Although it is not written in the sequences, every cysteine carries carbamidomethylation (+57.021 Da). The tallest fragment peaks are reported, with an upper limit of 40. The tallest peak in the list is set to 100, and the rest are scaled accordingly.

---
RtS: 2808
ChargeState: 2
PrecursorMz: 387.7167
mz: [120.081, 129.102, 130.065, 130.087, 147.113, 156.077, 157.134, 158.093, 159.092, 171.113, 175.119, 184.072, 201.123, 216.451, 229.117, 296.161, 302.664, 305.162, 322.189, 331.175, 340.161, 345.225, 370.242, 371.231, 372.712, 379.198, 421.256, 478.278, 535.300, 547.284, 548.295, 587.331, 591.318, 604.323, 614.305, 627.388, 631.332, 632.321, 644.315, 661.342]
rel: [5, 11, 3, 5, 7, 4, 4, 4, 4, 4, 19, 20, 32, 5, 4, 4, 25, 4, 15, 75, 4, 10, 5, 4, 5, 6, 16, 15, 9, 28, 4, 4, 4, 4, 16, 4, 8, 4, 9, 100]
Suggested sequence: IGS[-18.0106]GGVFR (very likely)
Modified residues: dehydration on S3; Precursor mass error: +0.5 ppm; Matched intensity: 63%; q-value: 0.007; Taxon: Mus musculus; Precursor neutral mass: 773.419 Da
Assignments:
m/z 120.08: imm. F
m/z 158.09: y1-NH3
m/z 171.11: b2
m/z 175.12: y1
m/z 184.07: internal GS[-18.0106]G
m/z 302.66: y6 2+
m/z 305.16: y2-NH3
m/z 322.19: y2
m/z 331.18: y7 2+
m/z 421.26: y3
m/z 478.28: y4
m/z 535.30: y5
m/z 604.32: y6
m/z 644.32: y7-NH3
m/z 661.34: y7

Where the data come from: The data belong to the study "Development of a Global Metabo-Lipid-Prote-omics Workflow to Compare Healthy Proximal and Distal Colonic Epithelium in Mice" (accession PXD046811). The sample analysed here came from Mus musculus. Sample conditions: genotype: wild type; health: healthy. Proteolysis was carried out with trypsin. MS/MS on Q Exactive HF-X, fragmentation by HCD.